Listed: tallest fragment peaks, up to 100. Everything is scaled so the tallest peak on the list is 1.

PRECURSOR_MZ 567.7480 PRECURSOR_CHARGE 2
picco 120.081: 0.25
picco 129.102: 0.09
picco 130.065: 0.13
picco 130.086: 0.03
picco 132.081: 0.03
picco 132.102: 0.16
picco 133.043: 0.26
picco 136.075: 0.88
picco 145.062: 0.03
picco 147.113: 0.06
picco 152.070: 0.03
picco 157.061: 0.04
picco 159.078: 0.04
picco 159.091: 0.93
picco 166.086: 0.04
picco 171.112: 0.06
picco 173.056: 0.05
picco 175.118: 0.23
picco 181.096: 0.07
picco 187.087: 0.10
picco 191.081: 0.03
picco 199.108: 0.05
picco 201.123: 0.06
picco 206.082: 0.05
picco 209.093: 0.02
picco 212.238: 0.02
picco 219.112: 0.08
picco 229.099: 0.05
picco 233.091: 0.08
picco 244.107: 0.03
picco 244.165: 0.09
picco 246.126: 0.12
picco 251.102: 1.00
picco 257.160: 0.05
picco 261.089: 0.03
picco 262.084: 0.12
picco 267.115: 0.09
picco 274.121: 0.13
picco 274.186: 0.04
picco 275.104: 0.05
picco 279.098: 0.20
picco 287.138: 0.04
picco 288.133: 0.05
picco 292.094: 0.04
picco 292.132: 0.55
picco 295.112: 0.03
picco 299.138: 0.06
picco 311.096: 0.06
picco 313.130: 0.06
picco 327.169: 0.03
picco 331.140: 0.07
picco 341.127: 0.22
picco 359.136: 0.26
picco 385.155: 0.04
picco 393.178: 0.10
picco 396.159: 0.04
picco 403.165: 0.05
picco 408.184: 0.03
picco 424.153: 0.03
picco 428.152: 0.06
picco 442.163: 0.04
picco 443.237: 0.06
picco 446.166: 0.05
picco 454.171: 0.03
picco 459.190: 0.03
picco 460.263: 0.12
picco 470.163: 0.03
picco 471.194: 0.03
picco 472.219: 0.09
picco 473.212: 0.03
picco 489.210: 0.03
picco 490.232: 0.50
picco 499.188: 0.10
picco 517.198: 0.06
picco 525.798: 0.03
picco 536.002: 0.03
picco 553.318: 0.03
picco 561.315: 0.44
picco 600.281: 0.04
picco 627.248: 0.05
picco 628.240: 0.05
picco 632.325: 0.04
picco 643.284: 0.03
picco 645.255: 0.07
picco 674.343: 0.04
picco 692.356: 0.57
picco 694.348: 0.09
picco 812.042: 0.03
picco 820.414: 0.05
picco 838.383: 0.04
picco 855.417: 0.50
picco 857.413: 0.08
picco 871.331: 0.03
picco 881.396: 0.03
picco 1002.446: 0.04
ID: DGWSAQPTC[Carbamidomethyl]I
Assignment confidence: 0.99
Runners-up: n/a
PTMs: carbamidomethylation on C9
Elemental formula: C48H71N13O17S
Precursor error: +0.3 ppm
Backbone bonds with an ion: 8 of 9
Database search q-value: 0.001
Taxon: Homo sapiens
Precursor neutral mass: 1133.481 Da
Peptide ends: one end was not made by the enzyme
What each peak is:
ion	m/z
y1	132.102
y2	292.132
y3	393.178
y4	490.232
b2	173.056
b3	359.136
b4	446.166
b5	517.198
b6	645.255
y2-H2O	274.121
y4-H2O	472.219
y5-H2O	600.281
y9-NH3	1002.446
b3-H2O	341.127
b4-H2O	428.152
b5-H2O	499.188
b6-H2O	627.248
b6-NH3	628.240
a2	145.062
a3	331.140
a5	489.210
internal-WSAQ	473.212
Imm-C(cam)	133.043
Imm-W	159.091

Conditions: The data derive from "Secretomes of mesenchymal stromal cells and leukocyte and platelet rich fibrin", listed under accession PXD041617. Source organism: Homo sapiens. Sample details: material: L-PRF conditioned medium; extract: conditioned medium, 3 kDa ultrafiltration. The enzyme used for digestion was trypsin. Spectra from LTQ Orbitrap Elite, fragmentation method HCD.